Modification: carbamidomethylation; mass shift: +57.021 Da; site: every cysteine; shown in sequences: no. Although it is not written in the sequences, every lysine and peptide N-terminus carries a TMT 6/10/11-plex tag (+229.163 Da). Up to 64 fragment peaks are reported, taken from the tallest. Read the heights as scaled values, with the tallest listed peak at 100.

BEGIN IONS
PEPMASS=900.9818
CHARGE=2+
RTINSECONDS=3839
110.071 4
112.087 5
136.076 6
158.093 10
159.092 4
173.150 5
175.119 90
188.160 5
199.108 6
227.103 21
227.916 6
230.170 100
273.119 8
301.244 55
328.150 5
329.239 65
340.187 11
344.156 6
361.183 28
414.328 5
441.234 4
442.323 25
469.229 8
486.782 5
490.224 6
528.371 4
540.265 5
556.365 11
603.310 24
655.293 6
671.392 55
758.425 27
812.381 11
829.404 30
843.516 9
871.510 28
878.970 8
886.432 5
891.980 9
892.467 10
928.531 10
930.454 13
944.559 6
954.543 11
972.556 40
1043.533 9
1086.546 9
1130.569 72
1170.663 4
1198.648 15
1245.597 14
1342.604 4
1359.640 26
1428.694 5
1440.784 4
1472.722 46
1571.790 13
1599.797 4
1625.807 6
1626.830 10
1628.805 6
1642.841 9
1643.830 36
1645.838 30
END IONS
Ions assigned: 230.17 tag ion | 175.12 y1 | 1130.57 y10 | 329.24 b1 | 671.39 b4 | 301.24 a1 | 1472.72 y13 | 972.56 b7 | 829.40 y7 | 361.18 y3 | 871.51 b6 | 758.43 b5 | 1359.64 y12 | 442.32 b2 | 603.31 y5 | 227.10 internal PE | 1198.65 b9 | 1245.60 y11 | 930.45 y8 | 812.38 y7-NH3 | 340.19 internal PEI | 556.37 b3 | 954.54 b7-H2O | 1626.83 b13 | 892.47 precursor-NH3++ | 158.09 y1-NH3 | 843.52 a6 | 1043.53 y9 | 891.98 precursor-H2O++ | 273.12 y2-NH3 | 469.23 internal PEIE | 199.11 internal TP | 944.56 a7 | 344.16 y3-NH3 | 655.29 internal PEIEAD | 490.22 y4 | 328.15 internal TPE | 414.33 a2 | 112.09 imm(R-NH3) | 540.27 internal PEIEA | 1170.66 a9 | 1342.60 y12-NH3 | 528.37 a3 | 1440.78 b11 | 441.23 internal LTPE
Peptide candidates:
1. VLNDSLTPEIEADR	high
Mods: only the fixed ones
Formula: C74[13C]4H130N19[15N]O28
Theoretical neutral mass: 1799.9468 Da
Error: +1.2 ppm
Explained intensity: 84%
Backbone bonds with an ion: 11 of 13
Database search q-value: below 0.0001
Protein match: Dachshund homolog 1 (DACH1, Q9UI36)
Location: 721-734
Species: Homo sapiens
Order taken from the database: P8-E9, A12-D13

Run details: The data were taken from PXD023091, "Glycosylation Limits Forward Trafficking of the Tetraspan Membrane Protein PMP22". The biological material was derived from Homo sapiens. Sample details: strain: HEK293; material: cell lysate; treatment: anti-myc co-immunoprecipitation (PMP22 bait); extract: anti-myc immunoprecipitate; method: TMT 6-plex, MudPIT LC-MS/MS. Digest: trypsin. The peptide ions were fragmented by HCD.